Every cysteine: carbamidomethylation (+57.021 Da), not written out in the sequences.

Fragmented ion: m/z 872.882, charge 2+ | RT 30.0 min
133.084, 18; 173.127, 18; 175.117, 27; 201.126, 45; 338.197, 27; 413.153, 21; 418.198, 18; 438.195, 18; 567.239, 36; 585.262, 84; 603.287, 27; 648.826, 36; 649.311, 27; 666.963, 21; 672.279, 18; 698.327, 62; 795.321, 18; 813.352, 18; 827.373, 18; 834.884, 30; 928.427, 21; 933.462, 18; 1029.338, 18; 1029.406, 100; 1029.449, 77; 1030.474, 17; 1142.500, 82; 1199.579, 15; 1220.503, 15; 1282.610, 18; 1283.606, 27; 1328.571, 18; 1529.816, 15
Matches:
1. SLESWITDDTSGDYR (confidence 99%)
Mods: none | Chemical formula: C74H109N19O30 | Matched intensity: 59% | Cleavages seen: 8 of 14 | From protein: Annexin (T265_12643, A0A075AJG1) | Location: 585-599 | Taxon: Opisthorchis viverrini | Precursor neutral mass: 1743.749 Da | Order not fixed by the main ion series: S1-L2, E3-S4, T7-D8, T10-D13
Matched peaks:
- 173.127: a2
- 175.117: y1
- 201.126: b2
- 338.197: y2
- 585.262: b5-H2O
- 603.287: b5
- 698.327: y6
- 795.321: y7-H2O
- 813.352: y7
- 1029.406: y9
- 1029.449: b9-H2O
- 1142.500: y10
- 1328.571: y11

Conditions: The specimen is from Opisthorchis viverrini. The study characterises the proteome of purified 120k extracellular vesicles secreted by adult Opisthorchis viverrini liver flukes. The vesicles were split by sequential extraction into surface peptides released by trypsin shaving, intravesicular cargo proteins and membrane proteins. Cargo and membrane proteins were each run on a gel and cut into five slices. Experimental condition: material: 120k extracellular vesicles from adult worm excretory/secretory products; medium: RPMI 1640 with 1% glucose; extract: intravesicular cargo proteins (sonication release); fraction: gel slice 1. The peptides come from proteins digested with trypsin. Instrument used: TripleTOF 6600.